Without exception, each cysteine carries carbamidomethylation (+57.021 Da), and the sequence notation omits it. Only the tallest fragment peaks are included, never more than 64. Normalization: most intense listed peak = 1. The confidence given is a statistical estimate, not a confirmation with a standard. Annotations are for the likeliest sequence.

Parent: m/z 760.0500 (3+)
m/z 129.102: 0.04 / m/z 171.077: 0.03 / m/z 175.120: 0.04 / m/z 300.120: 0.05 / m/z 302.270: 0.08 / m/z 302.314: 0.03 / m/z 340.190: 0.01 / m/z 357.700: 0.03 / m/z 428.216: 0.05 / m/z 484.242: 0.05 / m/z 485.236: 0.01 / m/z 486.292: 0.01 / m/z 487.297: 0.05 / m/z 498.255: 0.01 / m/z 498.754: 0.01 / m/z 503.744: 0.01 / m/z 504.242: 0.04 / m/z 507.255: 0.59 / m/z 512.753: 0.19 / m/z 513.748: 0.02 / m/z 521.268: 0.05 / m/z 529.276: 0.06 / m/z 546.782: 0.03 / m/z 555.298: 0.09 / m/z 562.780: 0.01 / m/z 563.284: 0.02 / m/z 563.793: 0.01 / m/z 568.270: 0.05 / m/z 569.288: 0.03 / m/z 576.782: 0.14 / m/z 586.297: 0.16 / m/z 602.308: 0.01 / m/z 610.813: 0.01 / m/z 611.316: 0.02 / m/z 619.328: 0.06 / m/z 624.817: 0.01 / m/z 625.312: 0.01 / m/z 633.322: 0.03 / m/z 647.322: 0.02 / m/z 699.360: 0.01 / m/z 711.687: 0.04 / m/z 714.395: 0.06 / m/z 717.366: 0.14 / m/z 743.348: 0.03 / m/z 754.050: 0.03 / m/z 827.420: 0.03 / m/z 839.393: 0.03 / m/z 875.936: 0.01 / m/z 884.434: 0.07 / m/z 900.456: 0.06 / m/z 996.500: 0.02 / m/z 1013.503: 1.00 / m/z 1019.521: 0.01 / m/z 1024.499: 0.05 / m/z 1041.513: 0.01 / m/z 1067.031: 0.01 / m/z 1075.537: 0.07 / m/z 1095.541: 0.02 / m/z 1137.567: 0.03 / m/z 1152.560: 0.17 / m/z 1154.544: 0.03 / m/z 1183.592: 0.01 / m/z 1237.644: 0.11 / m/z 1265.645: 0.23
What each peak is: 175.120 y1, 529.276 y5, 586.297 y6, 714.395 y7, 357.700 y7++, 900.456 y9, 1013.503 y10, 507.255 y10++, 563.793 y11++, 1075.537 y22++, 602.308 b6, 827.420 b9, 884.434 b10, 1095.541 b12, 1152.560 b13, 576.782 b13++, 1265.645 b14, 633.322 b14++, 498.255 y10-H2O++, 717.366 y15-H2O++, 1067.031 y22-NH3++, 568.270 b13-NH3++, 624.817 b14-NH3++, 1237.644 a14, 754.050 precursor-H2O+++, 171.077 internal P[+15.9949]G, 300.120 internal P[+15.9949]GE, 428.216 internal P[+15.9949]GEK, 485.236 internal P[+15.9949]GEKG, 498.754 y10-H2O++ isotope
Possible identities:
#1 GAP[+15.9949]GFRGPAGPNGIP[+15.9949]GEKGPAGER - 70%
#2 something unlisted - 30%

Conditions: The origin of the sample is Homo sapiens. Experimental condition: material: sural nerve. Cleavage enzyme: trypsin. MS/MS on Q Exactive HF, fragmentation by HCD.